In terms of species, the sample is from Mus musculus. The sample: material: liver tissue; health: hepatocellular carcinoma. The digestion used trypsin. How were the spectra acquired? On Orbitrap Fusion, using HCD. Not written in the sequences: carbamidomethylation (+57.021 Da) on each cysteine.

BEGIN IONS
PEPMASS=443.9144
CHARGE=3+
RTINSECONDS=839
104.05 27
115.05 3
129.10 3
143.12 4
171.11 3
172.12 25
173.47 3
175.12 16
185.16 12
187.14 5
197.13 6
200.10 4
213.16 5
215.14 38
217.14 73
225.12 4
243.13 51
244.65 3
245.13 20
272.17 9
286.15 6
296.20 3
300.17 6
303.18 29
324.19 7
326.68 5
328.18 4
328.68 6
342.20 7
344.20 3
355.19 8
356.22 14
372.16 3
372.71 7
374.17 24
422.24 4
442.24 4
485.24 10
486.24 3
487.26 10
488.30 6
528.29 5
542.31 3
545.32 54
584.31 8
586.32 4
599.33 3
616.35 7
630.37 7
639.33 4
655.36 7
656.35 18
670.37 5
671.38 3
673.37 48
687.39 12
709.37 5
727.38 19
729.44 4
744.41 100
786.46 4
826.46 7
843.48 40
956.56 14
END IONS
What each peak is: 175.12 = y1; 303.18 = y2; 545.32 = y3; 673.37 = y4; 744.41 = y5; 372.71 = y5++; 843.48 = y6; 422.24 = y6++; 956.56 = y7; 245.13 = b2; 374.17 = b3; 487.26 = b4; 586.32 = b5; 286.15 = y2-NH3; 528.29 = y3-NH3; 655.36 = y4-H2O; 656.35 = y4-NH3; 328.68 = y4-NH3++; 727.38 = y5-NH3; 826.46 = y6-NH3; 217.14 = a2; 143.12 = int(VA-CO); 171.11 = int(VA); 185.16 = int(LV-CO); 200.10 = int(AQ); 213.16 = int(LV); 215.14 = int(LE-CO); 225.12 = int(LE-H2O); 243.13 = int(LE); 324.19 = int(ELV-H2O); 342.20 = int(ELV); 356.22 = int(LEL); 442.24 = int(AQK[GG]); 104.05 = imm(M)
Candidate peptides:
* MLELVAQK[GG]QR [99%]
Modifications: a diglycine remnant of ubiquitin on K8 | Monoisotopic mass: 1328.7235 Da | Precursor error: -1.6 ppm | Explained intensity: 80% | Bonds covered: 8 of 9 | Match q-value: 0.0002 | Protein: UBX domain-containing protein 1 (Ubxn1, Q922Y1) | Taxon: Mus musculus